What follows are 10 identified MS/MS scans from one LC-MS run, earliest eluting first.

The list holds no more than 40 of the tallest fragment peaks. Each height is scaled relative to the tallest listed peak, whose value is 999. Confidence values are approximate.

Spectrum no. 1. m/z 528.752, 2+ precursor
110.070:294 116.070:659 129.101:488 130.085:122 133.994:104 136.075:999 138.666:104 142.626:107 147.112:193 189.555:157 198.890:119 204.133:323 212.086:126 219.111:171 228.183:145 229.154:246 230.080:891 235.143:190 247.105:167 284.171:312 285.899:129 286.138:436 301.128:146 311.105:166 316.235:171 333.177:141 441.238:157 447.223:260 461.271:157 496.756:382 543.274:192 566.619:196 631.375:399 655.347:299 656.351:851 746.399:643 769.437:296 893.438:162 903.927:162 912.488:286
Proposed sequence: YM[Oxidation]DGLKEGK
Match confidence: 99%
PTMs: oxidation on M2; Monoisotopic mass: 1055.4957 Da; Share of listed intensity explained: 44%; Species: Flavobacterium johnsoniae
Assignments:
mz,ion
129.10,y1-H2O
130.09,y1-NH3
136.08,imm(Y)
147.11,y1
204.13,y2
247.11,b2-CH4SO
286.14,internal DGL
311.11,b2
333.18,y3
447.22,y8^2
461.27,y4
496.76,precursor-CH4SO^2
631.38,y6
746.40,y7
893.44,y8

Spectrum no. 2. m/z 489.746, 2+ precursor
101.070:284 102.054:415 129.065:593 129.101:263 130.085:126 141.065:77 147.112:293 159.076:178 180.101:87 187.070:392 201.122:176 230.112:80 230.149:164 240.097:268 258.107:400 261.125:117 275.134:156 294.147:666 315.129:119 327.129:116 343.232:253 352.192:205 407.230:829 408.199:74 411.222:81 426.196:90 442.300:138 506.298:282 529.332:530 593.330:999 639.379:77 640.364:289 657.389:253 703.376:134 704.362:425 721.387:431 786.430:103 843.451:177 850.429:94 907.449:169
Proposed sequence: AGEQSVLM[Oxidation]K
Match confidence: 99%
PTMs: oxidation on M8; Monoisotopic mass: 977.4852 Da; Share of listed intensity explained: 88%; Species: Flavobacterium johnsoniae
Assignments:
mz,ion
101.07,a2
102.05,imm(E)
129.07,b2
129.10,y1-H2O
130.09,y1-NH3
147.11,y1
159.08,internal GE-CO
187.07,internal GE
230.11,a3
230.15,y2-CH4SO
240.10,b3-H2O
258.11,b3
261.13,internal LM[Oxidation]
294.15,y2
315.13,internal GEQ
343.23,y3-CH4SO
352.19,y6-H2O^2
407.23,y3
442.30,y4-CH4SO
506.30,y4
529.33,y5-CH4SO
593.33,y5
657.39,y6-CH4SO
703.38,y6-H2O
704.36,y6-NH3
721.39,y6
786.43,y7-CH4SO
843.45,y8-CH4SO
850.43,y7
907.45,y8

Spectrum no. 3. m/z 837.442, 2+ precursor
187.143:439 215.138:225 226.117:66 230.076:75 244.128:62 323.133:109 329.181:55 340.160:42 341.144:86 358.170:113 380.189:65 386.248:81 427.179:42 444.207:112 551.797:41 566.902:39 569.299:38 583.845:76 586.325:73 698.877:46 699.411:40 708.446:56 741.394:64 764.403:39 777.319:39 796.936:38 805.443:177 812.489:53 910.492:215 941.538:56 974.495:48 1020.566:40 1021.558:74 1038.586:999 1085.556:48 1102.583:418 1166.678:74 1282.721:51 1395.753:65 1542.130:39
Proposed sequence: TLNDKPELLAEM[Oxidation]RK
Match confidence: 90%
PTMs: oxidation on M12; Monoisotopic mass: 1672.8818 Da; Share of listed intensity explained: 68%; Species: Flavobacterium johnsoniae
Assignments:
mz,ion
187.14,a2
215.14,b2
329.18,b3
358.17,internal NDK
386.25,y3-CH4SO
427.18,b4-NH3
444.21,b4
551.80,y9^2
586.33,y5-CH4SO
699.41,y6-CH4SO
805.44,precursor-CH4SO^2
941.54,y8-CH4SO
1038.59,y9-CH4SO
1085.56,y9-NH3
1102.58,y9
1166.68,y10-CH4SO
1395.75,y12-CH4SO

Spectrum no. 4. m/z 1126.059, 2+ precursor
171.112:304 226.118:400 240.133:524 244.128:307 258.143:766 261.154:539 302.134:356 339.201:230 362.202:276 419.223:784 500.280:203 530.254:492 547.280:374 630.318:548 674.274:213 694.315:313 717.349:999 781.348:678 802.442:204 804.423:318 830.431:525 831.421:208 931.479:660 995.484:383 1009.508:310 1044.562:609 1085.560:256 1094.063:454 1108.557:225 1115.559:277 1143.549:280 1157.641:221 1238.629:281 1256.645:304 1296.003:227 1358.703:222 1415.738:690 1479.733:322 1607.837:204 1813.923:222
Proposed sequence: GISVDGDKGGGSILTLSM[Oxidation]QGTNK
Match confidence: 99%
PTMs: oxidation on M18; Monoisotopic mass: 2250.1162 Da; Share of listed intensity explained: 84%; Species: Flavobacterium johnsoniae
Assignments:
mz,ion
171.11,b2
240.13,b3-H2O
244.13,y2-NH3
258.14,b3
261.15,y2
302.13,internal SVD
339.20,b4-H2O
362.20,y3
419.22,y4
530.25,y5-NH3
547.28,y5
630.32,y6-CH4SO
694.32,y6
717.35,y7-CH4SO
781.35,y7
804.42,y16^2
830.43,y8-CH4SO
931.48,y9-CH4SO
995.48,y9
1044.56,y10-CH4SO
1094.06,precursor-CH4SO^2
1108.56,y10
1115.56,a13
1143.55,b13
1157.64,y11-CH4SO
1238.63,b14-H2O
1256.65,b14
1415.74,y15-CH4SO
1479.73,y15
1607.84,y16

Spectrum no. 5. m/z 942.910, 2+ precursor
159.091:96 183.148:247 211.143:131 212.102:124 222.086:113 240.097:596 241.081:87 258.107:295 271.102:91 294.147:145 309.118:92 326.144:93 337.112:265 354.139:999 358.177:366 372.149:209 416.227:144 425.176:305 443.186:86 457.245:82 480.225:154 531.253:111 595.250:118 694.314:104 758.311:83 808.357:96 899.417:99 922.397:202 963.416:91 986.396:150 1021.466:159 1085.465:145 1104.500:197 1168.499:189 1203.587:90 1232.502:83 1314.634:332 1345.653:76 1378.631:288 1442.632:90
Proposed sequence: EQNAPIM[Oxidation]VNNYDWM[Oxidation]K
Match confidence: 99%
PTMs: oxidation on M7 and oxidation on M14; Monoisotopic mass: 1883.8182 Da; Share of listed intensity explained: 79%; Species: Flavobacterium johnsoniae
Assignments:
mz,ion
159.09,imm(W)
183.15,internal PI-CO
211.14,internal PI
240.10,b2-H2O
241.08,b2-NH3
258.11,b2
294.15,y2
354.14,b3-H2O
358.18,internal PIM[Oxidation]
372.15,b3
416.23,y3-CH4SO
425.18,b4-H2O
443.19,b4
457.25,internal PIM[Oxidation]V
480.23,y3
531.25,y4-CH4SO
595.25,y4
694.31,y5-CH4SO
758.31,y5
808.36,y6-CH4SO
899.42,b8
922.40,y7-CH4SO
986.40,y7
1021.47,y8-CH4SO
1085.47,y8
1168.50,y9-CH4SO
1232.50,y9
1378.63,y11-CH4SO
1442.63,y11

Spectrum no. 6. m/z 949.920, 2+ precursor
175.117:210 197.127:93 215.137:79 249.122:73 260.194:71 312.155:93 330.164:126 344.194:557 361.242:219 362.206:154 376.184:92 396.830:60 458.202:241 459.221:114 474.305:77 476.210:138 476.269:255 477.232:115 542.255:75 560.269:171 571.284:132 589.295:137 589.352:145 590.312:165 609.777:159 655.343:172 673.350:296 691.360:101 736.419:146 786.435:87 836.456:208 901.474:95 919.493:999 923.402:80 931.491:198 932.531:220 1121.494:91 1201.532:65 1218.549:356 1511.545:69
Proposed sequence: ALEYGM[Oxidation]PPTSGMGIGMDR
Match confidence: 90%
PTMs: oxidation on M6; Monoisotopic mass: 1897.8372 Da; Share of listed intensity explained: 17%; Species: Flavobacterium johnsoniae
Assignments:
mz,ion
175.12,y1
459.22,b4-H2O
477.23,b4
609.78,y12^2
923.40,y9
1121.49,y11
1201.53,y12-NH3
1218.55,y12

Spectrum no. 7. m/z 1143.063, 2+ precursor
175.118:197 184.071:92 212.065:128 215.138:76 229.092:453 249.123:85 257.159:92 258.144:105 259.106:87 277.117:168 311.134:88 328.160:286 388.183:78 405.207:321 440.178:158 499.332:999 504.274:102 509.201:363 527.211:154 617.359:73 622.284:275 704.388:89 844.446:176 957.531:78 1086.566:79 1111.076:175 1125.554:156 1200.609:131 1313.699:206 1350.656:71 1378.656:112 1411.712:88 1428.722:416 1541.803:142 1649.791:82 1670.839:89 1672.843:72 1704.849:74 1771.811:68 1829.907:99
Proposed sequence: NNVESAEIDLNEITEDPVKR
Match confidence: 99%
PTMs: none; Monoisotopic mass: 2284.1183 Da; Share of listed intensity explained: 58%; Species: Flavobacterium johnsoniae
Assignments:
mz,ion
175.12,y1
212.07,b2-NH3
215.14,internal IT
229.09,b2
311.13,b3-NH3
328.16,b3
440.18,b4-NH3
499.33,y4
527.21,b5-NH3
844.45,y7
957.53,y8
1086.57,y9
1200.61,y10
1313.70,y11
1411.71,y12-NH3
1428.72,y12
1541.80,y13
1670.84,y14

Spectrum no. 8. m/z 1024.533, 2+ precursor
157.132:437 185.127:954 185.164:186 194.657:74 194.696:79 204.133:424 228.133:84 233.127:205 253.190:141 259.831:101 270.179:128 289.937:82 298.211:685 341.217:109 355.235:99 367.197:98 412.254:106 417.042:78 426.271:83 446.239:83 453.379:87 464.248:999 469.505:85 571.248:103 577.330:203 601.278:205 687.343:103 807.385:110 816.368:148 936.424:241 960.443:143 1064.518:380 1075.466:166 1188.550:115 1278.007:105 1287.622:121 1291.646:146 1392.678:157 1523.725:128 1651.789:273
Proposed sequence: AILVGAMTNIKEDDLPYGK
Match confidence: 99%
PTMs: none; Monoisotopic mass: 2047.0660 Da; Share of listed intensity explained: 66%; Species: Flavobacterium johnsoniae
Assignments:
mz,ion
157.13,a2
185.13,b2
204.13,y2
228.13,internal NI
270.18,internal LVG
298.21,b3
341.22,internal LVGA
367.20,y3
446.24,y4-H2O
464.25,y4
577.33,y5
807.39,y7
936.42,y8
1064.52,y9
1291.65,y11
1523.73,y13
1651.79,y15

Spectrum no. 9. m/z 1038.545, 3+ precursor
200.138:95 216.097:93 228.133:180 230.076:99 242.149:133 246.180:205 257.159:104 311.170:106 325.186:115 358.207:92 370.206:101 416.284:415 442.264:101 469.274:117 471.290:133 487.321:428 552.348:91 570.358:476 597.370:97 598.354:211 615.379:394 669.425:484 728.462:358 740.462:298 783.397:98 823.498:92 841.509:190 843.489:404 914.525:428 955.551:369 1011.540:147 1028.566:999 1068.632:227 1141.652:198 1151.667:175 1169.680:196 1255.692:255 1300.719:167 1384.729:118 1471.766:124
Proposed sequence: KQTLVVATNITMLNDSENINADIQAGLVK
Match confidence: 99%
PTMs: none; Monoisotopic mass: 3112.6438 Da; Share of listed intensity explained: 95%
Assignments:
mz,ion
200.14,internal NI-CO
216.10,internal TN
228.13,internal NI
230.08,internal ND
242.15,internal IQ
246.18,y2
257.16,b2
358.21,b3
370.21,internal IQAG
416.28,y4
442.26,internal QTLV
469.27,b9-H2O^2
471.29,b4
487.32,y5
552.35,b5-H2O
570.36,b5
598.35,y6-NH3
615.38,y6
669.43,b6
728.46,y7
740.46,b7
823.50,b8-H2O
841.51,b8
843.49,y8
914.53,y9
955.55,b9
1011.54,y10-NH3
1028.57,y10
1068.63,b10
1141.65,y11
1151.67,b11-H2O
1169.68,b11
1255.69,y12
1300.72,b12
1384.73,y13
1471.77,y14

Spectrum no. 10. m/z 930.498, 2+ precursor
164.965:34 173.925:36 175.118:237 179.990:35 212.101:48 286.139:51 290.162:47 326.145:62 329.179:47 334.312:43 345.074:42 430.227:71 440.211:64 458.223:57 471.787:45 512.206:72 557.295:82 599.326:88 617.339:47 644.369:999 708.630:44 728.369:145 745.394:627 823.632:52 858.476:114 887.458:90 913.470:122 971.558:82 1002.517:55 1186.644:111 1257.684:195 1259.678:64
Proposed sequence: IGFGEVASQLLPPFTRQ
Match confidence: 90%
PTMs: none; Monoisotopic mass: 1858.9941 Da; Share of listed intensity explained: 39%; Species: Flavobacterium johnsoniae
Assignments:
mz,ion
286.14,internal GEV
329.18,internal SQL
599.33,internal PPFTR
728.37,y6-NH3
745.39,y6
858.48,y7
971.56,y8
1002.52,b10
1186.64,y10
1257.68,y11

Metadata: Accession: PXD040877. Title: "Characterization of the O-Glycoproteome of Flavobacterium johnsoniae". The specimen is from Flavobacterium johnsoniae UW101. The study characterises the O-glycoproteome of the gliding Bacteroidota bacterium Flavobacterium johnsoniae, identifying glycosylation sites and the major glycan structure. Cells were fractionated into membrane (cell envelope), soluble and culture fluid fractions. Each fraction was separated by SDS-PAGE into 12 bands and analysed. The protease used was trypsin. Which instrument? Orbitrap Fusion Lumos.